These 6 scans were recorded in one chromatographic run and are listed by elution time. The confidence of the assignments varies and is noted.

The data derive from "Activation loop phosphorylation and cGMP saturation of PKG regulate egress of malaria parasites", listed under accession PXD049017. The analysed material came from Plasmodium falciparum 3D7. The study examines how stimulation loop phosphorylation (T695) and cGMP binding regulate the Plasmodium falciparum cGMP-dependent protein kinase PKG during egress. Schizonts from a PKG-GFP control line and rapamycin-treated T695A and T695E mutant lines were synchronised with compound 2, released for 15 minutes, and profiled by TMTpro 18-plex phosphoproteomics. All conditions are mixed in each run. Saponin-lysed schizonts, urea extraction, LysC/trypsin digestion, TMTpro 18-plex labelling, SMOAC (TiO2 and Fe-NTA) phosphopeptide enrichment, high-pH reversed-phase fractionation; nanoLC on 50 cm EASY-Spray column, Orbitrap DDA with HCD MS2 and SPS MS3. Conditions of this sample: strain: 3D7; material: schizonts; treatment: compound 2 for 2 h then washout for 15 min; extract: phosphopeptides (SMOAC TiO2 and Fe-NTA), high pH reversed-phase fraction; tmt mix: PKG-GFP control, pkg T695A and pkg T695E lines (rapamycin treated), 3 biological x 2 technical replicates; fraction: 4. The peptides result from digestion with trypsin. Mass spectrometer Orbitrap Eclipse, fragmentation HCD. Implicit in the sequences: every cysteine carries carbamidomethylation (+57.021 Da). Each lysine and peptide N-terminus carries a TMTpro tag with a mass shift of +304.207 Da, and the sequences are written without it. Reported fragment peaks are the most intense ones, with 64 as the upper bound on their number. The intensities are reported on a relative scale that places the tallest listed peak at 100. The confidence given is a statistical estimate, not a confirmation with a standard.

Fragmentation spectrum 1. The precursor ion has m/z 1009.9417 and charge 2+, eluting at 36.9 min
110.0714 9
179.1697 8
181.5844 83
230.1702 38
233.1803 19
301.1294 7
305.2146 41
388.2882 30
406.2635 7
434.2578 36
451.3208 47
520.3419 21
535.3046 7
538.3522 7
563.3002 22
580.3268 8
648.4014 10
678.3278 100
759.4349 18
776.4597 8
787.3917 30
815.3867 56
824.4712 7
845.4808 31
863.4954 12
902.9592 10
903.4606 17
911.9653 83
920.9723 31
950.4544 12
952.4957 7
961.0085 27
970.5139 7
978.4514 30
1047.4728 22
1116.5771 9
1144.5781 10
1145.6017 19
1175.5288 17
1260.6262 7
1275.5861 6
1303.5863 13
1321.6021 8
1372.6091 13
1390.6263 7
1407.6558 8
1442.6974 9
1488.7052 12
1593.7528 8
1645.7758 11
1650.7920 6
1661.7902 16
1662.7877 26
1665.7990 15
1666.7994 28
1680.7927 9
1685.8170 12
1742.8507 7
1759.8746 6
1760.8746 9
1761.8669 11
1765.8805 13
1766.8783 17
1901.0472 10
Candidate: EEDHYS(+79.97)QQS(+79.97)K
Chance of being right: 99%
Also possible: none in contention
Modifications: phosphorylation on S6 and phosphorylation on S9 | Cleavages seen: 6 of 9 | Protein: Uncharacterized protein (PF3D7_1237900, Q8I544) | Observed mass: 2017.869 Da | Order taken from the database: S6-S9
Identified fragments: Imm-H 110.0714 | whole tag 305.2146 | a_1 406.2635 | b_1 434.2578 | y_1 451.3208 | y_2-H3PO4 520.3419 | a_2 535.3046 | b_2 563.3002 | y_3-H3PO4 648.4014 | b_3 678.3278 | y_4-H3PO4 776.4597 | a_4 787.3917 | b_4 815.3867 | a_5 950.4544 | b_5 978.4514 | b_6-H3PO4 1047.4728 | b_7-H3PO4 1175.5288 | b_8-H3PO4 1303.5863

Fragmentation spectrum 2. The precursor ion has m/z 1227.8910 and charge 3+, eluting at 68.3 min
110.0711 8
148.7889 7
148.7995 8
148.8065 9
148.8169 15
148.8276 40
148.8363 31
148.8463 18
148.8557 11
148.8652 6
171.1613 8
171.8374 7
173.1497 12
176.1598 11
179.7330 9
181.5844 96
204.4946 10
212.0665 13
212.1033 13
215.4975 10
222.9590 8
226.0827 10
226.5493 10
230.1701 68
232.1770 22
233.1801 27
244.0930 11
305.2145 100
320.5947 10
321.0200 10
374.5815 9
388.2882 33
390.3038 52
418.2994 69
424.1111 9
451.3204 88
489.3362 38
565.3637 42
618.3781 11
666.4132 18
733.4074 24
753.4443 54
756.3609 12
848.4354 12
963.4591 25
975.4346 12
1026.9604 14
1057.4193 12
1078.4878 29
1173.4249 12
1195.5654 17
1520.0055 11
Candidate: LAEDDDDNNNNNERFPNS(+79.97)NENISTNK
Chance of being right: 85%
Also possible: none in contention
Modifications: phosphorylation on S18 | Cleavages seen: 11 of 25 | Protein: Uncharacterized protein (PF3D7_1345400, A0A5K1K9F6) | Observed mass: 3680.651 Da | Order taken from the database: N8-I22
Identified fragments: whole tag 305.2145 | a_1 390.3038 | b_1 418.2994 | y_1 451.3204 | b_2 489.3362 | y_2 565.3637 | b_3 618.3781 | y_3 666.4132 | b_4 733.4074 | y_4 753.4443 | b_5 848.4354 | b_6 963.4591 | b_7 1078.4878

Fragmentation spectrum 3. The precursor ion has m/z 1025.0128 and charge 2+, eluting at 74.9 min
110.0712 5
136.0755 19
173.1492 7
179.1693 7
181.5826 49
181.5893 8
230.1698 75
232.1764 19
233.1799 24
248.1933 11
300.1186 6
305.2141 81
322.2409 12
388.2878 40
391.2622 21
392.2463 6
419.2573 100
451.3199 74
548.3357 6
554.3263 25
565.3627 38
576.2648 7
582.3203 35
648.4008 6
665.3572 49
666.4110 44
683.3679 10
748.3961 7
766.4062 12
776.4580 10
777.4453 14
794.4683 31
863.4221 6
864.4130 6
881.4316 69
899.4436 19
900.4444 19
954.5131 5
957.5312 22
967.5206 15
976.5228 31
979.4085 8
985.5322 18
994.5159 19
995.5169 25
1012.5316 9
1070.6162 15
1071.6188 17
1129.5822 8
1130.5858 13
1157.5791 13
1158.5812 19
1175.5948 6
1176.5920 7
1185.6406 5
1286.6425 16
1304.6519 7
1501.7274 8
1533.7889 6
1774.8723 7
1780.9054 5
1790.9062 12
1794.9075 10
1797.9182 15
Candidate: NYTT(+79.97)DLYQTNK
Chance of being right: 85%
Also possible: NYT(+79.97)TDLYQTNK [15%]
These differ only in where the modification sits.
Modifications: phosphorylation on T4 | Cleavages seen: 10 of 10 | Protein: Uncharacterized protein (PF3D7_0714200, Q8IBV5) | Observed mass: 2048.011 Da | Order taken from the database: none
Identified fragments (first sequence): Imm-Y 136.0755 | whole tag 305.2141 | a_1 391.2622 | b_1 419.2573 | y_1 451.3199 | y_2-NH3 548.3357 | a_2 554.3263 | y_2 565.3627 | b_2 582.3203 | y_3-H2O 648.4008 | b_3-H2O 665.3572 | y_3 666.4110 | b_3 683.3679 | b_4-H3PO4 766.4062 | y_4-H2O 776.4580 | y_4-NH3 777.4453 | y_4 794.4683 | b_5-H3PO4 881.4316 | y_5 957.5312 | b_5 979.4085 | b_6-H3PO4 994.5159 | y_6 1070.6162 | y_6 M+1 1071.6188 | b_7-H3PO4 1157.5791 | y_7 1185.6406

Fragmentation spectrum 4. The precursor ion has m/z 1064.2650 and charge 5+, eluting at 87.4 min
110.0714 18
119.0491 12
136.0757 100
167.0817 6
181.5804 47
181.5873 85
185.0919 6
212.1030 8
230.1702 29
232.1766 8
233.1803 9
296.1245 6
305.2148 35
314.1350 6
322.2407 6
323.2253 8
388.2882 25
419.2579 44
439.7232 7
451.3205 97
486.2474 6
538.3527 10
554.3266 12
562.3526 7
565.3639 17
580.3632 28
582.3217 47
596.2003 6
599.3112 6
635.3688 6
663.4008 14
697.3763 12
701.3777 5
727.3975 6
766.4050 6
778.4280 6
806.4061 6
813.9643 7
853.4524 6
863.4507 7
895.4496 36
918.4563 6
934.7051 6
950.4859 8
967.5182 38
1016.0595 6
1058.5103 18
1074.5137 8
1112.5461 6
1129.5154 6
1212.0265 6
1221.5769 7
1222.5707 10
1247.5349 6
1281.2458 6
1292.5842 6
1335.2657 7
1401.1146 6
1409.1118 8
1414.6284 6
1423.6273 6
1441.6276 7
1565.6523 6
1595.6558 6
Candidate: NYPSEYYPNM(+15.99)DNTPDRHDAYDGYRGDLYLNSQYS(+79.97)DM(+15.99)EK
Chance of being right: 55%
Also possible: NYPSEYYPNM(+15.99)DNT(+79.97)PDRHDAYDGYRGDLYLNSQYSDM(+15.99)EK [15%]; NYPSEYYPNM(+15.99)DNTPDRHDAYDGYRGDLYLNS(+79.97)QYSDM(+15.99)EK [10%]
These differ only in where the modification sits.
Observed mass: 5316.289 Da
Identified fragments (first sequence): Imm-H 110.0714 | Imm-Y 136.0757 | internal PS-H2O 167.0817 | internal PS 185.0919 | internal PN 212.1030 | internal PSE-H2O 296.1245 | whole tag 305.2148 | internal PSE 314.1350 | b_1 419.2579 | y_1 451.3205 | a_2 554.3266 | y_2-H2O 562.3526 | y_2 580.3632 | b_2 582.3217 | y_3-CH4SO 663.4008 | y_3 727.3975 | b_4 766.4050 | y_4-CH4SO 778.4280 | b_5 895.4496 | b_6 1058.5103 | y_6-H3PO4 1074.5137 | b_7 1221.5769 | b_7 M+1 1222.5707

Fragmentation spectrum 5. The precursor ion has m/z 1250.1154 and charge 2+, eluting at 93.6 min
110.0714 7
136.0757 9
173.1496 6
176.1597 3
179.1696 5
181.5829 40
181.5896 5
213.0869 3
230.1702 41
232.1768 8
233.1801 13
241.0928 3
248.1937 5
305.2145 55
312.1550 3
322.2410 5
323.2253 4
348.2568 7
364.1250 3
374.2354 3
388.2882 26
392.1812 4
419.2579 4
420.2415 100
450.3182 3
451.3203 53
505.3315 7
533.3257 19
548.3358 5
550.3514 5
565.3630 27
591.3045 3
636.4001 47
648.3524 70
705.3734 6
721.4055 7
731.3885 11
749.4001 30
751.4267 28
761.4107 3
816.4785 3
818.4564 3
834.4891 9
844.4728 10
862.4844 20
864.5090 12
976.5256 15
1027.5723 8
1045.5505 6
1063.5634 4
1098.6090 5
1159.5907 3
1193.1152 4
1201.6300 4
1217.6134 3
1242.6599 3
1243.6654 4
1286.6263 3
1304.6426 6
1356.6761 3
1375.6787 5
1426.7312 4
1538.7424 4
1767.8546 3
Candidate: DIDTLNS(+79.97)NGSAYIDANK
Chance of being right: 60%
Also possible: DIDTLNSNGS(+79.97)AYIDANK [35%]
These differ only in where the modification sits.
Protein: Uncharacterized protein (PF3D7_1207000, Q8I5X5) | Observed mass: 2498.216 Da
Identified fragments (first sequence): Imm-Y 136.0757 | whole tag 305.2145 | internal YID 392.1812 | b_1 420.2415 | y_1 451.3203 | a_2 505.3315 | b_2 533.3257 | y_2-NH3 548.3358 | y_2 565.3630 | y_3 636.4001 | b_3 648.3524 | a_4 721.4055 | b_4-H2O 731.3885 | b_4 749.4001 | y_4 751.4267 | a_5 834.4891 | b_5-H2O 844.4728 | b_5 862.4844 | y_5 864.5090 | b_6 976.5256 | y_6 1027.5723 | b_7-H3PO4 1045.5505 | y_7 1098.6090 | b_8-H3PO4 1159.5907 | y_9 1242.6599 | y_9 M+1 1243.6654

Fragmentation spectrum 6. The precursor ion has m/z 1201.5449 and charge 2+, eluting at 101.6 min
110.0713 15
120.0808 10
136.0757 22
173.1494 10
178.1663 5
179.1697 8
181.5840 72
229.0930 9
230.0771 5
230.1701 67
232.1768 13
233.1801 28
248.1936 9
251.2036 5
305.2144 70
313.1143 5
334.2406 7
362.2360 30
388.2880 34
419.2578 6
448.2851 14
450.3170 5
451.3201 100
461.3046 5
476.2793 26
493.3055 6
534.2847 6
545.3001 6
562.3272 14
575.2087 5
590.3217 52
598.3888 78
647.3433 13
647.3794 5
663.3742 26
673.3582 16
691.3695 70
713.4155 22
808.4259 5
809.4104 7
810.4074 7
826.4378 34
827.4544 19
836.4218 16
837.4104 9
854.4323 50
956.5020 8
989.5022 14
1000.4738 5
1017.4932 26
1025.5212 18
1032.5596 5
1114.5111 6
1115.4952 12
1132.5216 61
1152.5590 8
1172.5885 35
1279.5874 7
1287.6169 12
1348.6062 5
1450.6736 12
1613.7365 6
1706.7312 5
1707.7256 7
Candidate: GNNTYYDFS(+79.97)ENDFK
Chance of being right: 99%
Also possible: none in contention
Modifications: phosphorylation on S9 | Cleavages seen: 13 of 13 | Protein: Sentrin-specific protease 1 (PF3D7_1233900, Q8I583) | Observed mass: 2401.075 Da | Order taken from the database: none
Identified fragments: Imm-F 120.0808 | Imm-Y 136.0757 | internal NN 229.0930 | internal ND 230.0771 | whole tag 305.2144 | a_1 334.2406 | b_1 362.2360 | a_2 448.2851 | y_1 451.3201 | b_2 476.2793 | a_3 562.3272 | b_3 590.3217 | y_2 598.3888 | a_4 663.3742 | b_4-H2O 673.3582 | b_4 691.3695 | y_3 713.4155 | a_5 826.4378 | y_4 827.4544 | b_5-H2O 836.4218 | b_5-NH3 837.4104 | b_5 854.4323 | y_5 956.5020 | a_6 989.5022 | b_6-NH3 1000.4738 | b_6 1017.4932 | y_6-H3PO4 1025.5212 | b_7-H2O 1114.5111 | b_7-NH3 1115.4952 | b_7 1132.5216 | p-H3PO4++ 1152.5590 | y_7-H3PO4 1172.5885 | b_8 1279.5874 | y_8-H3PO4 1287.6169 | b_9-H3PO4 1348.6062 | y_9-H3PO4 1450.6736 | y_10-H3PO4 1613.7365 | b_12-H3PO4 1706.7312 | b_12-H3PO4 M+1 1707.7256